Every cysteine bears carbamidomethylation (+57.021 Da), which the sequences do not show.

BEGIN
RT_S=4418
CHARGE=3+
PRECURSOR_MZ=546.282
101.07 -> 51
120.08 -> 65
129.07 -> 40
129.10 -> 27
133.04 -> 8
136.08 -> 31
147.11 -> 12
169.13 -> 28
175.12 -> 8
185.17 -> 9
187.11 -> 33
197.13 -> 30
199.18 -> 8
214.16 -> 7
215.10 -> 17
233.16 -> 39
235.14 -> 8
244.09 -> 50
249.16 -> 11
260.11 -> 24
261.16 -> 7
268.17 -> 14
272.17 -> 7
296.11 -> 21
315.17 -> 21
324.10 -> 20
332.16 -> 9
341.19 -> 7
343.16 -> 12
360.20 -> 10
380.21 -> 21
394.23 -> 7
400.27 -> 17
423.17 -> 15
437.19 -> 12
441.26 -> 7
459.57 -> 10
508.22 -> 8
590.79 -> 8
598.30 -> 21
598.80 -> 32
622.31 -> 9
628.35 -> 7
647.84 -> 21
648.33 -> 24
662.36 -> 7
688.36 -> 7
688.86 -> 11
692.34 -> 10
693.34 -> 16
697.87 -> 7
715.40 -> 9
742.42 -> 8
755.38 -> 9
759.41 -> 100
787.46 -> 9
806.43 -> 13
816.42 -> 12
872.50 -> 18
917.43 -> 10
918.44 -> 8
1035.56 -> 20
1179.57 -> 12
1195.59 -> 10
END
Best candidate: GADVVCYLPFDKPR
ID confidence: good
Alternative assignments: -
Mods: only the fixed ones
Formula: C74H113N19O21S
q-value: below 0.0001
Residues whose order the peaks leave open: G1-A2, F10-D11
Peak identities:
175.12 y1 +R
272.17 y2 +P
400.27 y3 +K
662.36 y5 +FD
759.41 y6 +P
380.21 y6²⁺
872.50 y7 +L
1035.56 y8 +Y
1195.59 y9 +C
598.30 y9²⁺
647.84 y10²⁺ +V
129.07 b2 +GA
244.09 b3 +D
343.16 b4 +V
688.36 y11-H2O²⁺
688.86 y11-NH3²⁺
101.07 a2
315.17 a4
187.11 int. DV-CO
215.10 int. DV
260.11 int. VC
296.11 int. CY-CO
324.10 int. CY
423.17 int. VCY
437.19 int. CYL
120.08 F immonium
133.04 C(cam) immonium
136.08 Y immonium
648.33 y10²⁺ isotope

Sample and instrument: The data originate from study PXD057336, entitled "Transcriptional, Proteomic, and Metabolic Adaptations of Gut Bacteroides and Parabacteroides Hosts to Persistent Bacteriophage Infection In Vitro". The protein sample was treated with trypsin for digestion. Instrument: Orbitrap Exploris 480 (fragmentation by HCD).